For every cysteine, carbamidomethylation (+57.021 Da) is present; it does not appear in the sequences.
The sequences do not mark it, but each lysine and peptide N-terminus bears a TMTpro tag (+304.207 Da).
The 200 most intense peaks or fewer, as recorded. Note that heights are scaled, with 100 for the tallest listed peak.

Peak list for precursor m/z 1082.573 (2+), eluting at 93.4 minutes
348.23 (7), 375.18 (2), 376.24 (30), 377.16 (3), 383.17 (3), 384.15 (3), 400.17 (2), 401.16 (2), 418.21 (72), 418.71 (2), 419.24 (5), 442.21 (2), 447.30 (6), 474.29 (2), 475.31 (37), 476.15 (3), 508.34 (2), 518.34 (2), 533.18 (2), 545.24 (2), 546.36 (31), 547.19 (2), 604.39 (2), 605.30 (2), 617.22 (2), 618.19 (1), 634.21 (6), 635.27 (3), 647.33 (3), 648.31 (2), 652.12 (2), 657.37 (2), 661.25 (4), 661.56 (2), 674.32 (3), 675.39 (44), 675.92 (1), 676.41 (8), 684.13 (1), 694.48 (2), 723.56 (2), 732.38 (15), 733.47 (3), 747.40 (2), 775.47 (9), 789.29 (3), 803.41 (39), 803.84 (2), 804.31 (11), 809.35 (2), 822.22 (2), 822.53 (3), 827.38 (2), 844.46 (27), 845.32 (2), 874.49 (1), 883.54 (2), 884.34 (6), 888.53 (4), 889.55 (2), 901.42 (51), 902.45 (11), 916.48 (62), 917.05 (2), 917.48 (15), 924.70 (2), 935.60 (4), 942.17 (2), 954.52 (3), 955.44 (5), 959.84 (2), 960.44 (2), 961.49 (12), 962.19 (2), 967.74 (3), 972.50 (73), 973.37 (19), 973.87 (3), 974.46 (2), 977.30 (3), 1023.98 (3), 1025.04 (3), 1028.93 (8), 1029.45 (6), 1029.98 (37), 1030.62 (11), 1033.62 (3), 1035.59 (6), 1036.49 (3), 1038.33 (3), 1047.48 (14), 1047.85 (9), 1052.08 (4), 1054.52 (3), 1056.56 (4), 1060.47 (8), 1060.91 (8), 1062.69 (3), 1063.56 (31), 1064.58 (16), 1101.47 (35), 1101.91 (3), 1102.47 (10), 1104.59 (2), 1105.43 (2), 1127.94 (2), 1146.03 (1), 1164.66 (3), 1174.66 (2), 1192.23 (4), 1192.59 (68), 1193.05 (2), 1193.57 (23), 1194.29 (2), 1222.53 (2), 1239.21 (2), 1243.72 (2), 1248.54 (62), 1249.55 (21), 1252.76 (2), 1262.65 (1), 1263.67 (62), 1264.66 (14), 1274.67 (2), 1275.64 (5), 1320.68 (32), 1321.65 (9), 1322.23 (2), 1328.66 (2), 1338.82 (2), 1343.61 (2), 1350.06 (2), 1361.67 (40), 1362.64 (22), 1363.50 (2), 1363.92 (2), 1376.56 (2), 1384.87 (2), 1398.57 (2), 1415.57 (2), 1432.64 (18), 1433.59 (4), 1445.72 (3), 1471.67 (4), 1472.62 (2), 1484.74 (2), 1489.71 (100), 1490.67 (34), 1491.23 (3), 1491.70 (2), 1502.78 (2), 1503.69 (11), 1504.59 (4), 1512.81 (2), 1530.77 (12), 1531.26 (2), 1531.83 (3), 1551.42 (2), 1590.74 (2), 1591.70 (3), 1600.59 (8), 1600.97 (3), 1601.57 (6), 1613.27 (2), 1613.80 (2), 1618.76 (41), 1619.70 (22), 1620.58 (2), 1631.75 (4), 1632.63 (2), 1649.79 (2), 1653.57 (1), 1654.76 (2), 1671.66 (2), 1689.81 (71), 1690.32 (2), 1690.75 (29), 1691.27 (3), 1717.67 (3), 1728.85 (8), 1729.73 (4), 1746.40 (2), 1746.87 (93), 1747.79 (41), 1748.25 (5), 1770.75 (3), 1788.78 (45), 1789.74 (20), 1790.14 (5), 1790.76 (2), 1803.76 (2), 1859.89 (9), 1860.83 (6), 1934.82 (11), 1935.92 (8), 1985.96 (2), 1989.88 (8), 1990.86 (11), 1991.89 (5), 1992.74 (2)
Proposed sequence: AVAEGALFEAGPLTDGWR
Match probability: 99%
Modifications: only the fixed ones
Calculated monoisotopic mass: 2163.1285 Da
Intensity explained: 73%
Taxon: Streptomyces formicae
Measured neutral mass: 2163.131 Da
Order not fixed by the main ion series: P12-L13, G16-R18
Fragment assignments: 418.21 y(3); 533.18 y(4); 634.21 y(5); 844.46 y(7); 901.42 y(8); 972.50 y(9); 1101.47 y(10); 1248.54 y(11); 1361.67 y(12); 1432.64 y(13); 1489.71 y(14); 1618.76 y(15); 1689.81 y(16); 1788.78 y(17); 376.24 b(1); 475.31 b(2); 546.36 b(3); 675.39 b(4); 732.38 b(5); 803.41 b(6); 916.48 b(7); 1063.56 b(8); 1192.59 b(9); 1263.67 b(10); 1320.68 b(11); 1530.77 b(13); 1746.87 b(15); 401.16 y(3)-NH3; 617.22 y(5)-NH3; 954.52 y(9)-H2O; 955.44 y(9)-NH3; 1471.67 y(14)-H2O; 1512.81 b(13)-H2O; 1613.80 b(14)-H2O; 1728.85 b(15)-H2O; 348.23 a(1); 447.30 a(2); 647.33 a(4); 775.47 a(6); 888.53 a(7); 1035.59 a(8); 1164.66 a(9); 1502.78 a(13); 377.16 b(1) M+1; 476.15 b(2) M+1; 547.19 b(3) M+1; 733.47 b(5) M+1; 845.32 y(7) M+1; 902.45 y(8) M+1; 973.37 y(9) M+1; 1064.58 b(8) M+1; 1249.55 y(11) M+1; 1264.66 b(10) M+1; 1321.65 b(11) M+1; 1362.64 y(12) M+1; 1433.59 y(13) M+1; 1472.62 y(14)-H2O M+1; 1490.67 y(14) M+1; 1619.70 y(15) M+1; 1729.73 b(15)-H2O M+1; 1747.79 b(15) M+1; 1789.74 y(17) M+1

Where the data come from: Biological source: Streptomyces formicae. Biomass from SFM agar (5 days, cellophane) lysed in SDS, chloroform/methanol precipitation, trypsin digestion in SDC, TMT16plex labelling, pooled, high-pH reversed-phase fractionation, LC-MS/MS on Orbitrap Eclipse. Conditions of this sample: material: whole-cell biomass; medium: SFM agar; time: 5 days growth. The proteins underwent trypsin digestion. Instrument = Orbitrap Eclipse; fragmentation = CID. Low-resolution MS/MS; allow 0.5 m/z on fragment masses.